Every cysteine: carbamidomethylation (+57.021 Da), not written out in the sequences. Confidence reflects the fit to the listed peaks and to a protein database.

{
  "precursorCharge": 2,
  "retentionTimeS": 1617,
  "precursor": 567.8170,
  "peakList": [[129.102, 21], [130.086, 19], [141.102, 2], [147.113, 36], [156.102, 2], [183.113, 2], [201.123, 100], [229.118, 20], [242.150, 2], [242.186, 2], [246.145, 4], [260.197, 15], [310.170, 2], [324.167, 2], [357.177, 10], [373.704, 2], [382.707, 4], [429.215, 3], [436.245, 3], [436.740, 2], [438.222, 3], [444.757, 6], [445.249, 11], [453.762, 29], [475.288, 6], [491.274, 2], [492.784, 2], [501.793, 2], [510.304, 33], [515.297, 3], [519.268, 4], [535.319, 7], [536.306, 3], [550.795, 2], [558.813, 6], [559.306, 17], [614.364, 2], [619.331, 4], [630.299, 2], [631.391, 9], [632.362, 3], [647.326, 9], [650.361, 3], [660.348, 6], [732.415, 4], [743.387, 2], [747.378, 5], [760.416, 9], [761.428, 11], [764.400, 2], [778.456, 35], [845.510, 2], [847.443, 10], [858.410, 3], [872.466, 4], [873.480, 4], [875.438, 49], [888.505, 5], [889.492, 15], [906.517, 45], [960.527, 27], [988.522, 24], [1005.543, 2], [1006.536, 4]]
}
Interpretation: DIQFRSQIK (confidence 99%)
Mods: none
Intensity explained: 86%
Annotated peaks: 129.10 is y1-H2O; 130.09 is y1-NH3; 147.11 is y1; 201.12 is a2; 229.12 is b2; 242.15 is internal IQ; 242.19 is y2-H2O; 260.20 is y2; 357.18 is b3; 429.22 is b7-H2O 2+; 438.22 is b7 2+; 444.76 is y7-H2O 2+; 445.25 is y7-NH3 2+; 453.76 is y7 2+; 475.29 is y4; 501.79 is y8-NH3 2+; 510.30 is y8 2+; 519.27 is internal QFRS; 558.81 is precursor-H2O 2+; 559.31 is precursor-NH3 2+; 614.36 is y5-NH3; 631.39 is y5; 660.35 is b5; 747.38 is b6; 761.43 is y6-NH3; 778.46 is y6; 847.44 is a7; 858.41 is b7-NH3; 875.44 is b7; 888.51 is y7-H2O; 889.49 is y7-NH3; 906.52 is y7; 960.53 is a8; 988.52 is b8

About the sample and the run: Conditions of this sample: run type: standard. Note that fragmentation was by HCD. These are synthetic peptides, not a digest.